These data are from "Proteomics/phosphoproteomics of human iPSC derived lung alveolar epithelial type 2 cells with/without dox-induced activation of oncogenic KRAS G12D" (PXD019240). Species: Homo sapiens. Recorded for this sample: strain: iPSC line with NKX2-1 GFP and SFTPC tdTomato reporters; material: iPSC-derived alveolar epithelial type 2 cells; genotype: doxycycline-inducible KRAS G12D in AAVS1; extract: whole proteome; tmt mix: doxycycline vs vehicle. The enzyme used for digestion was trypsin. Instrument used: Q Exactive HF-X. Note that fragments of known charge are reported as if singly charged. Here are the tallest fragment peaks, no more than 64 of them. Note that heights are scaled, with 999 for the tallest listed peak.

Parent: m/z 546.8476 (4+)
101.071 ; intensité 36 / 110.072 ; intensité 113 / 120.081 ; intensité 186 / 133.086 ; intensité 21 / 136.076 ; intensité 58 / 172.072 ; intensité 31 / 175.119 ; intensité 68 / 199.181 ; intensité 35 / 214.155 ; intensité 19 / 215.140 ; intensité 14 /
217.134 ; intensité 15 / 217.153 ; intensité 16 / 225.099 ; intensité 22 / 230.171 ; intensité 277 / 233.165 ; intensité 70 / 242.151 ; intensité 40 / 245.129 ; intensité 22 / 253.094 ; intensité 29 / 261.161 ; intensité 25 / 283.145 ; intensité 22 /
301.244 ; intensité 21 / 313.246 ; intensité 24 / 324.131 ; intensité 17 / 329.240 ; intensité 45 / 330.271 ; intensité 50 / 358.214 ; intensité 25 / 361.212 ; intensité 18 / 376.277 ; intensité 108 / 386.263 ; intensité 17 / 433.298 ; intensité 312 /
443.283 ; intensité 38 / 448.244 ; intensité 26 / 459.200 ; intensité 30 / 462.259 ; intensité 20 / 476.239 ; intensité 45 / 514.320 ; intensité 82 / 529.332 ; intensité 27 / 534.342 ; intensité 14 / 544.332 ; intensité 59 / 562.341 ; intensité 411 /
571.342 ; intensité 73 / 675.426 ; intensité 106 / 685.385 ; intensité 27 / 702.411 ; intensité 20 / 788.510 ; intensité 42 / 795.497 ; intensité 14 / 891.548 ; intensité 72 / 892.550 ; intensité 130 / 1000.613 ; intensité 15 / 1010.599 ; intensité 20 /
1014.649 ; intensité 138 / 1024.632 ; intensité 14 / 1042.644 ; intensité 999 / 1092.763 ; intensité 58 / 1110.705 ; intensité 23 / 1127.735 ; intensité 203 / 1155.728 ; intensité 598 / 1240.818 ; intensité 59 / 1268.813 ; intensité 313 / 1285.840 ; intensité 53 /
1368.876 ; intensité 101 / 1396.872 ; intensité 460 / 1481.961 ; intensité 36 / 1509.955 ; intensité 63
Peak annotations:
y1: 376.277
y2: 433.298
y2++: 217.153
y3: 562.341
y4: 675.426
y5: 788.510
b1: 329.240
b2: 386.263
b3: 443.283
b4: 514.320
b5: 571.342
b6: 685.385
b7: 1042.644
b8: 1155.728
b9: 1268.813
b10: 1396.872
b11: 1509.955
y3-H2O: 544.332
y13-NH3++: 891.548
b7-H2O: 1024.632
a1: 301.244
a7: 1014.649
a8: 1127.735
a9: 1240.818
a10: 1368.876
a11: 1481.961
GN internal: 172.072
IQ-CO internal: 214.155
IQ internal: 242.151
GNK[TMT6plex] internal: 529.332
imm Q: 101.071
intact tag: 230.171
Best match: [TMT6plex]-VGGAGNK[TMT6plex]IIQLIEGK[TMT6plex] (near certain)
PTMs: a TMT 6/10/11-plex tag on the N-terminus, a TMT 6/10/11-plex tag on K7 and a TMT 6/10/11-plex tag on K15; Calculated monoisotopic mass: 2183.3610 Da; Error: +0.1 ppm; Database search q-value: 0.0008; Protein match: 3'(2'),5'-bisphosphate nucleotidase 1 (BPNT1, O95861); Position in protein: 218-232; Taxon: Homo sapiens; Precursor neutral mass: 2183.361 Da; Order not shown by the fragments: none